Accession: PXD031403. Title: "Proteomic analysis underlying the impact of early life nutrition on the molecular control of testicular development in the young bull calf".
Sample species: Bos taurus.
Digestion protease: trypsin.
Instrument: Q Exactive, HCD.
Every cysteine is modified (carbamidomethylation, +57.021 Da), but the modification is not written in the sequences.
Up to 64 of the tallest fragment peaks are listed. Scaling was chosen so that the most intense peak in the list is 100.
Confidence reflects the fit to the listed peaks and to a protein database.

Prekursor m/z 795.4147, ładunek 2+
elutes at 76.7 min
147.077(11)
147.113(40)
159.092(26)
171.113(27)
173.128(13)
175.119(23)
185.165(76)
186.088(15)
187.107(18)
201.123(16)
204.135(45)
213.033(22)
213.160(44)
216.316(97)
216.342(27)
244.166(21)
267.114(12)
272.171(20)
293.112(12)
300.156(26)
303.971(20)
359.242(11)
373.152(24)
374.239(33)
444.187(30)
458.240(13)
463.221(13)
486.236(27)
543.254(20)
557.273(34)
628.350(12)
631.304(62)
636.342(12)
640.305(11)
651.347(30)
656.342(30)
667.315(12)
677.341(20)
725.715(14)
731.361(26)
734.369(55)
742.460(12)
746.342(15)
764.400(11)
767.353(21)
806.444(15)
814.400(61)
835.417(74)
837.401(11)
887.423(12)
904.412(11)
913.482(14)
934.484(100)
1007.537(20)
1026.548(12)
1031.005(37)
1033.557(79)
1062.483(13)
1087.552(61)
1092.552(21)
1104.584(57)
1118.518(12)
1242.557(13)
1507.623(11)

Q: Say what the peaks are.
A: 147.11 = y1; 159.09 = W immonium; 171.11 = b2; 173.13 = internal-VT-CO; 187.11 = y2-NH3; 201.12 = internal-VT; 204.14 = y2; 300.16 = b3; 373.15 = internal-GEW; 374.24 = y4; 444.19 = internal-GEWA; 458.24 = a4; 486.24 = b4; 557.27 = b5; 628.35 = a6; 656.34 = b6; 677.34 = y7; 734.37 = y8; 835.42 = y9; 913.48 = b9; 934.48 = y10; 1033.56 = y11; 1104.58 = y12

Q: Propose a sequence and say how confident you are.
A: LGEWAVVTGSTDGIGK
Confidence: near certain

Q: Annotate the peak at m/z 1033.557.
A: Ion y11 is the peak at m/z 1033.557: the last 11 residues (VVTGSTDGIGK), charge 1+.

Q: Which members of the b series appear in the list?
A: b2, b3, b4, b5, b6 and b9.

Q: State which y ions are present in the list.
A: y1, y2, y4, y7, y8, y9, y10, y11 and y12.